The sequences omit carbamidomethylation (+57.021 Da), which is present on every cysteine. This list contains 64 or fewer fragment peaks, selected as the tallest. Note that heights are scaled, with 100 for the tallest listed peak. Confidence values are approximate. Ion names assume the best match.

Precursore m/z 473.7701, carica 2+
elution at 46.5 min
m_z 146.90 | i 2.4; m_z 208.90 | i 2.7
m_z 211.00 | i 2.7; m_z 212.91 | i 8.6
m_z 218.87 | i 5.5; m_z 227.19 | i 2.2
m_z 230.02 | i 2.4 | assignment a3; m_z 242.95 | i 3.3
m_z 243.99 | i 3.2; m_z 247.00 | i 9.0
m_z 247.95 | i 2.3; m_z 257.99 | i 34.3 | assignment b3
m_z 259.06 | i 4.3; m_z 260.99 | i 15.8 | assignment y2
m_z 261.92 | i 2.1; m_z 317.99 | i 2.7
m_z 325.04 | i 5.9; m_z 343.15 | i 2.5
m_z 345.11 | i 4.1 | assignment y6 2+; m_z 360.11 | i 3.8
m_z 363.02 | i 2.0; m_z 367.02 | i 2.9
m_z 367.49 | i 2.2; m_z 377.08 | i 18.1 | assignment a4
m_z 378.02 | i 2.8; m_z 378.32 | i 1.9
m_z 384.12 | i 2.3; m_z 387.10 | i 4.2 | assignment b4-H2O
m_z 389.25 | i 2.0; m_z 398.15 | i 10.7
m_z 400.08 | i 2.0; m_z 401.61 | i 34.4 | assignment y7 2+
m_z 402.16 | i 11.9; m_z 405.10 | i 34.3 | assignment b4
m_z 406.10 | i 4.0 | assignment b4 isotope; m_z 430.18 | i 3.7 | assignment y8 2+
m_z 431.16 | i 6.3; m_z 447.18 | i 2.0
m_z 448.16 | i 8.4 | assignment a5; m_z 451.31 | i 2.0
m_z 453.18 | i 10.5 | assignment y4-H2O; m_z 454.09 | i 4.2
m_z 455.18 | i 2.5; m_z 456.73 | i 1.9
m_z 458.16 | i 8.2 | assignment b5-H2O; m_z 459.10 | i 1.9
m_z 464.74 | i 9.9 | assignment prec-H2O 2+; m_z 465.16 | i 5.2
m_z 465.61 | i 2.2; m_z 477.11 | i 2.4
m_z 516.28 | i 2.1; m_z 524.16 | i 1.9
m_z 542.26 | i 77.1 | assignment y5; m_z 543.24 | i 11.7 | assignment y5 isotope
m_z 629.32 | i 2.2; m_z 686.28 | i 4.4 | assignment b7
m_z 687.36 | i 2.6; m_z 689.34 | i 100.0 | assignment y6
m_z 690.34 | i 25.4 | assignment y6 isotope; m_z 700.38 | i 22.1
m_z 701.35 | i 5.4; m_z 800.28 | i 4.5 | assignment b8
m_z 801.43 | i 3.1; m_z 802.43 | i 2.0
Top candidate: SGLFAPINK (99%)
Modifications: none | Monoisotopic mass: 945.5284 Da | Bonds covered: 6 of 8 | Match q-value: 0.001 | Neutral mass: 945.526 Da | Order not fixed by the main ion series: A5-I7

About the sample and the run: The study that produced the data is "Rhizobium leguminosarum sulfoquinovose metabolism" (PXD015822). The sample was prepared from Rhizobium cf. leguminosarum. Experimental condition: material: whole cell lysate; treatment: sulfoquinovose. The protein sample was treated with trypsin for digestion. The measurements used LTQ Orbitrap Elite as the mass spectrometer and CID for fragmentation. Expect fragment mass errors of up to 0.5 m/z.